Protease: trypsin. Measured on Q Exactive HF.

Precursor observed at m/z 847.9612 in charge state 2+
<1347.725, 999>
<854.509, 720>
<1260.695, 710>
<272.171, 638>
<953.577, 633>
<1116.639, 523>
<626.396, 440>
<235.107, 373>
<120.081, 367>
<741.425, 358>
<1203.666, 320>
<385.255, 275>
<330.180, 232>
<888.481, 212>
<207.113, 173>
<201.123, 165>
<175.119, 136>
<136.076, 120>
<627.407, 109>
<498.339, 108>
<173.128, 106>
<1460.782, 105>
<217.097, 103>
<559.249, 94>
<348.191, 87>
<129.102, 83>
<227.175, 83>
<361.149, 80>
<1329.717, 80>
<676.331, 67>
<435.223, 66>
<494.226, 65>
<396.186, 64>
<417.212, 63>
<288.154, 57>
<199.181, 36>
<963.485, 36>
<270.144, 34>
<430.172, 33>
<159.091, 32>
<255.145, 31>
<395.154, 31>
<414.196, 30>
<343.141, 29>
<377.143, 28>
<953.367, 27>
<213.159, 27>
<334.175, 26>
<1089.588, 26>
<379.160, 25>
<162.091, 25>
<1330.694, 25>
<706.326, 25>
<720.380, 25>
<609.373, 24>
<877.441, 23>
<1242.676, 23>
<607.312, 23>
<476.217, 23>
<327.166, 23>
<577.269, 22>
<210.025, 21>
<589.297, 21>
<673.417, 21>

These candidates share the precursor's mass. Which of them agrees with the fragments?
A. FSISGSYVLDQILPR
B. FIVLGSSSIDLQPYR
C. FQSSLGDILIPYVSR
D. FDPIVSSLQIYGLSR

Answer: A (FSISGSYVLDQILPR). Counting the matched b and y ions gives 15 for A, 2 for B, 1 for C and 1 for D.

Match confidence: secure, 99%
Matched peaks: 1347.725 (y12) | 854.509 (y7) | 1260.695 (y11) | 272.171 (y2) | 953.577 (y8) | 1116.639 (y9) | 626.396 (y5) | 235.107 (b2) | 120.081 (imm. F) | 741.425 (y6) | 1203.666 (y10) | 385.255 (y3) | 330.180 (b3-H2O) | 207.113 (a2) | 201.123 (internal SI) | 175.119 (y1) | 136.076 (imm. Y) | 498.339 (y4) | 173.128 (internal SI-CO) | 217.097 (b2-H2O) | 348.191 (b3) | 227.175 (internal IL) | 1329.717 (y12-H2O) | 435.223 (b4) | 417.212 (b4-H2O) | 288.154 (internal SIS) | 199.181 (internal IL-CO) | 270.144 (internal SIS-H2O) | 255.145 (y2-NH3) | 395.154 (internal SGSY) | 213.159 (internal VL) | 1330.694 (y12-NH3) | 609.373 (y5-NH3) | 1242.676 (y11-H2O)